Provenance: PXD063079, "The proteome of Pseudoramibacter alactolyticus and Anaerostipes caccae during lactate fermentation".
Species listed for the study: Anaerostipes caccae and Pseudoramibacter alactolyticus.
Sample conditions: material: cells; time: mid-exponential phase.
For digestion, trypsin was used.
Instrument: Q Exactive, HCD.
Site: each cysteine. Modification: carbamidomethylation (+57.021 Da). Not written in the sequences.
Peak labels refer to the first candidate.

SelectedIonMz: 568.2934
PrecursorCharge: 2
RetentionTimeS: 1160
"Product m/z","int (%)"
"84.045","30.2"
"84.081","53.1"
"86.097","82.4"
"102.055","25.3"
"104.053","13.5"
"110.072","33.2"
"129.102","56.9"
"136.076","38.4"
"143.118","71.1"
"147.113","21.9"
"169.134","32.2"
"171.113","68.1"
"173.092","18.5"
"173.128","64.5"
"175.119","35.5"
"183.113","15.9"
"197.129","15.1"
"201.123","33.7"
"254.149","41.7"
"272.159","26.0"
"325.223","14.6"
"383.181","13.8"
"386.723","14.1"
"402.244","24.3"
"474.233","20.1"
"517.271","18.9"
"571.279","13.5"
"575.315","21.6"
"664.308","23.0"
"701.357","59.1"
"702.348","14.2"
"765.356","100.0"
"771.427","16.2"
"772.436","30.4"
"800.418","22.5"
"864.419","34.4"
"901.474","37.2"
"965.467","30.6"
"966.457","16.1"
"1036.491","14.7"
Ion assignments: 84.05 -> Q-NH3 immonium, 104.05 -> M immonium, 143.12 -> a2, 171.11 -> b2, 173.09 -> AT internal, 173.13 -> TV-CO internal, 175.12 -> y1, 183.11 -> TV-H2O internal, 201.12 -> TV internal, 254.15 -> b3-H2O, 272.16 -> b3, 383.18 -> y6^2+, 402.24 -> y3, 474.23 -> y8-H2O^2+, 517.27 -> y4, 664.31 -> y5, 701.36 -> y6-CH4SO, 765.36 -> y6, 800.42 -> y7-CH4SO, 864.42 -> y7, 901.47 -> y8-CH4SO, 965.47 -> y8, 1036.49 -> y9
Peptide matches: {"VATVTM[+15.9949]DQVR": "99%"}
Elemental formula: C46H82N14O17S
Calculated monoisotopic mass: 1134.5703 Da
Precursor mass error: +1.7 ppm
Matched intensity: 62%
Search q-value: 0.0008
Taxon: Pseudoramibacter alactolyticus
Measured neutral mass: 1134.572 Da